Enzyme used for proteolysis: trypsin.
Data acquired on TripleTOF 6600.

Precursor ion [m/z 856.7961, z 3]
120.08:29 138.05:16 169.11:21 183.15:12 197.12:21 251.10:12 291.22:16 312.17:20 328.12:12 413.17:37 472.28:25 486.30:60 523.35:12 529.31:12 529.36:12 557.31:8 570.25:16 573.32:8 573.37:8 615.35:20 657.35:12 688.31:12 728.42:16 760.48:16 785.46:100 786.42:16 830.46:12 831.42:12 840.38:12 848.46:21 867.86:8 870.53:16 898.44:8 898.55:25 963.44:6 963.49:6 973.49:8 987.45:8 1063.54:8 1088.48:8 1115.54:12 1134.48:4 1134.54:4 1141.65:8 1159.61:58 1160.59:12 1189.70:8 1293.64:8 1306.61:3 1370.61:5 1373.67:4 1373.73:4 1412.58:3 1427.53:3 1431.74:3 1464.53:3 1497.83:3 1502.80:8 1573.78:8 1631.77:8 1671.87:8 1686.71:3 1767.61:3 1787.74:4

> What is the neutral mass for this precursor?
Neutral mass = 3 × (m/z − 1.00728) = 2567.366 Da.

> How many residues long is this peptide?
22 residues.

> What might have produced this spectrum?
(itraq4)-LLDELGIPAEDVPVDQFTPLSR
Probability: 99%

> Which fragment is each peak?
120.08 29 imm(F)
138.05 16 none
169.11 21 none
183.15 12 none
197.12 21 none
251.10 12 none
291.22 16 none
312.17 20 none
328.12 12 none
413.17 37 int. PAED
472.28 25 y4+
486.30 60 b3+
523.35 12 none
529.31 12 none
529.36 12 none
557.31 8 none
570.25 16 none
573.32 8 none
573.37 8 none
615.35 20 b4+
657.35 12 none
688.31 12 none
728.42 16 b5+
760.48 16 none
785.46 100 b6+
786.42 16 none
830.46 12 y7-H2O+
831.42 12 y7-NH3+
840.38 12 none
848.46 21 y7+
867.86 8 none
870.53 16 none
898.44 8 none
898.55 25 b7+
963.44 6 none
963.49 6 y8+
973.49 8 none
987.45 8 none
1063.54 8 none
1088.48 8 none
1115.54 12 none
1134.48 4 none
1134.54 4 none
1141.65 8 none
1159.61 58 y10+
1160.59 12 none
1189.70 8 none
1293.64 8 none
1306.61 3 none
1370.61 5 none
1373.67 4 none
1373.73 4 y12+
1412.58 3 none
1427.53 3 none
1431.74 3 none
1464.53 3 none
1497.83 3 none
1502.80 8 none
1573.78 8 y14+
1631.77 8 none
1671.87 8 none
1686.71 3 none
1767.61 3 none
1787.74 4 none

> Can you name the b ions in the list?
b3, b4, b5, b6 and b7.